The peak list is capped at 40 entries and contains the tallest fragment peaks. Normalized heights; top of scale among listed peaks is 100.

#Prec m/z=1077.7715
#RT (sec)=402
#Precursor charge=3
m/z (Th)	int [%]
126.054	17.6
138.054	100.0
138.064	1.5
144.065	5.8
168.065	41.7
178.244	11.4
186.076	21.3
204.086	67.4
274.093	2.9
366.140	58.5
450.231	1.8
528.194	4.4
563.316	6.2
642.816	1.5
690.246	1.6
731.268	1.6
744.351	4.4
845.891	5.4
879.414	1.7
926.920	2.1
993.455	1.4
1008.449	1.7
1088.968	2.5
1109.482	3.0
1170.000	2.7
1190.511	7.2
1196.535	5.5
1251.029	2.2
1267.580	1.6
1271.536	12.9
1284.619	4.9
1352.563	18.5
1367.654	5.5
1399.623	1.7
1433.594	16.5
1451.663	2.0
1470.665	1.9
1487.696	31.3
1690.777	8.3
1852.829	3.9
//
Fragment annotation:
- 450.231: y4
- 563.316: y5
- 879.414: y8
- 993.455: y9
- 138.054: HexNAc fragment
- 144.065: HexNAc fragment
- 168.065: HexNAc-2H2O
- 186.076: HexNAc-H2O
- 204.086: HexNAc
- 366.140: HexHexNAc
- 528.194: Hex2HexNAc
- 642.816: Y0(2+)
- 744.351: Y1(2+)
- 845.891: Y2(2+)
- 926.920: Y3(2+)
- 1088.968: Y5(2+)
- 1284.619: Y0
- 1487.696: Y1
- 1690.777: Y2
- 1852.829: Y3
ID: YKN[+1946.6873]NSDISSTR
Certainty: 90%
Modifications: an N-glycan of composition HexNAc4Hex7 on N3
Molecular formula: C126H207N21O76
Theoretical neutral mass: 3230.2979 Da
Precursor error: -1.6 ppm
Intensity explained: 76%
Bond coverage: 4 of 10
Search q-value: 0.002
Source protein: Immunoglobulin heavy constant mu (IGHM, P01871)
Protein's organism: Homo sapiens
Neutral mass: 3230.293 Da

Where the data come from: Derived from Homo sapiens. Sample conditions: material: blood plasma, purified IgG; clinical group: prostate carcinoma; extract: HILIC N-glycopeptide enrichment. Proteins were subjected to digestion with trypsin. Spectra were acquired by HCD fragmentation; the instrument was Orbitrap Fusion Lumos.